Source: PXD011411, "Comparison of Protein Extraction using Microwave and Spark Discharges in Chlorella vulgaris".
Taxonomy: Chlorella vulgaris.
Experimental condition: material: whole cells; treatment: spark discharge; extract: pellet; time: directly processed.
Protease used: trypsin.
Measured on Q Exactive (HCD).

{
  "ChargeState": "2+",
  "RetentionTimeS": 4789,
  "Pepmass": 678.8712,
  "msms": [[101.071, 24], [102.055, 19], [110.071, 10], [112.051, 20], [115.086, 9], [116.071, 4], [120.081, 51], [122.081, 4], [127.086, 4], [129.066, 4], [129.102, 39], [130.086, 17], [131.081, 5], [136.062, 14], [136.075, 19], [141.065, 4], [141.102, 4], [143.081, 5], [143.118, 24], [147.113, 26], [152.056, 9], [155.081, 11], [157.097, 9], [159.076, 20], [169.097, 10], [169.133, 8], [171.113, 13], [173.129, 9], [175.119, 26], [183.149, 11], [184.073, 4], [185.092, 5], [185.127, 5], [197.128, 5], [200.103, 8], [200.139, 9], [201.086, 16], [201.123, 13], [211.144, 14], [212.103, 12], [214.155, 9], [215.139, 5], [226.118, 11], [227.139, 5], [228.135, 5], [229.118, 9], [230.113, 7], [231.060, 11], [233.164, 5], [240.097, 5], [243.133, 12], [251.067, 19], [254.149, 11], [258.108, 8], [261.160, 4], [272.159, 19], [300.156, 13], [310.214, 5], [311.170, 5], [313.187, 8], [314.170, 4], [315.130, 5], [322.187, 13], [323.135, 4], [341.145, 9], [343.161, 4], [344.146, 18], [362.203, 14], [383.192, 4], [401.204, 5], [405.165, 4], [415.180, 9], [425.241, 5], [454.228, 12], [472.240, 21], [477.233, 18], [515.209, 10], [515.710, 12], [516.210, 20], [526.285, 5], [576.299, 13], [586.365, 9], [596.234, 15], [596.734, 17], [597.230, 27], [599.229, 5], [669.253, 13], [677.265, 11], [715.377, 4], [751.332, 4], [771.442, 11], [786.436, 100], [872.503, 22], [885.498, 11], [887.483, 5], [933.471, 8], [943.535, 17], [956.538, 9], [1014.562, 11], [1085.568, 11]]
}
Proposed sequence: TGLEAVPLVDNTK (high)
Modified residues: none; Formula: C59H101N15O21; Mass error: -1.3 ppm; Share of listed intensity explained: 33%; From protein: Uncharacterized protein (D9Q98_007887, A0A9D4THS9)
Annotated peaks: 147.11 (y1+), 362.20 (y3+), 477.23 (y4+), 576.30 (y5+), 786.44 (y7+), 885.50 (y8+), 956.54 (y9+), 1085.57 (y10+), 159.08 (b2+), 272.16 (b3+), 401.20 (b4+), 472.24 (b5+), 129.10 (y1-H2O+), 130.09 (y1-NH3+), 141.07 (b2-H2O+), 254.15 (b3-H2O+), 383.19 (b4-H2O+), 454.23 (b5-H2O+), 131.08 (a2+), 300.16 (int(GLE)), 310.21 (int(VPL)), 314.17 (int(LEA)), 425.24 (int(PLVD)), 102.06 (immonium E)